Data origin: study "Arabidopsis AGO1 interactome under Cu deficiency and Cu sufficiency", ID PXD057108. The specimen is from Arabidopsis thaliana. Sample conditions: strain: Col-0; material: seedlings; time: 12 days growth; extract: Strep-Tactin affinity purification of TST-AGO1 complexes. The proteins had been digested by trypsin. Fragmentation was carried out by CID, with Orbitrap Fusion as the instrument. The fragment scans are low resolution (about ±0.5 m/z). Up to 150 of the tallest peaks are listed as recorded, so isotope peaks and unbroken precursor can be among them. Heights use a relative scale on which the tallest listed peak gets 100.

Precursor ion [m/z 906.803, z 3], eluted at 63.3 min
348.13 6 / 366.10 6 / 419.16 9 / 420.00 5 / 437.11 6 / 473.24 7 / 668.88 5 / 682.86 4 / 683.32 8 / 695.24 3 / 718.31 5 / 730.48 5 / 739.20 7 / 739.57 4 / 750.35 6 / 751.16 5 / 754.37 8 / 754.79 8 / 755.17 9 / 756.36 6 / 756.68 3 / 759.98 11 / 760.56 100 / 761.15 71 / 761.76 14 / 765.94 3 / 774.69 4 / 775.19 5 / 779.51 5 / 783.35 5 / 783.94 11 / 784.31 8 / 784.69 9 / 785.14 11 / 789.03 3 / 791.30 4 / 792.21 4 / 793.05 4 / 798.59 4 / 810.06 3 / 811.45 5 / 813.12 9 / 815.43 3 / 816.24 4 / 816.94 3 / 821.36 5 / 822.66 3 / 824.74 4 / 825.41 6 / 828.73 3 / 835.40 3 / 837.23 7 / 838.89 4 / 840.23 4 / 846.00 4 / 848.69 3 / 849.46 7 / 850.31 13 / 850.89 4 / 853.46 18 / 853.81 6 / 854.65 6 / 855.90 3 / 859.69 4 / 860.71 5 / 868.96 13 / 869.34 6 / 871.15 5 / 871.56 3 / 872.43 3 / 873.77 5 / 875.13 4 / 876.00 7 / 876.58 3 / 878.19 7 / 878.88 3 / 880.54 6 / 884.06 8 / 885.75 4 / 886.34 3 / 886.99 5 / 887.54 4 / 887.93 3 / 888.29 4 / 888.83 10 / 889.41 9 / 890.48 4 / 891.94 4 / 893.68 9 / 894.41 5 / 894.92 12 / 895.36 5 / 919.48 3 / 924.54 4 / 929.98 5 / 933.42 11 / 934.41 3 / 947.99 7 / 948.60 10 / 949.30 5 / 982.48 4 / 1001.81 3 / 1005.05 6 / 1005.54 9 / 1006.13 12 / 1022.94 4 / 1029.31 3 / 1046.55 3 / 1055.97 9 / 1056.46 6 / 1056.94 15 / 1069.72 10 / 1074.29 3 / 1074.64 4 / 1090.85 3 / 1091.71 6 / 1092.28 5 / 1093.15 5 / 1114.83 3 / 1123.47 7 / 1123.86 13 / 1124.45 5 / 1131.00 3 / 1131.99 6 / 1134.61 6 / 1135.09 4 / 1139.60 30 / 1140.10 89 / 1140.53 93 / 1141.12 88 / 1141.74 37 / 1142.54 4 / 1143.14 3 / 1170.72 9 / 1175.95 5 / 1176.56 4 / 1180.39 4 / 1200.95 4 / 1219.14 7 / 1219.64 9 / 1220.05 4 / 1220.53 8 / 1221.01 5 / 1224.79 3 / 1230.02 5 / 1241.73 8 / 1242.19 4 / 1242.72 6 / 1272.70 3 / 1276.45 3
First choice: GVRDIYDTDGSNAIATSEPLAVLVNK, 0.90
Formula: C117H192N32O42
Monoisotopic mass: 2717.3872 Da
Share of listed intensity explained: 7%
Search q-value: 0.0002
Measured neutral mass: 2717.387 Da
Residues whose order the peaks leave open: G1-I14, P19-V22, L23-K26
Peaks accounted for: 473.24 is y4, 853.46 is y8, 1069.72 is y10, 1170.72 is y11, 1241.73 is y12, 868.96 is b17 2+, 933.42 is b18 2+, 1123.86 is b22 2+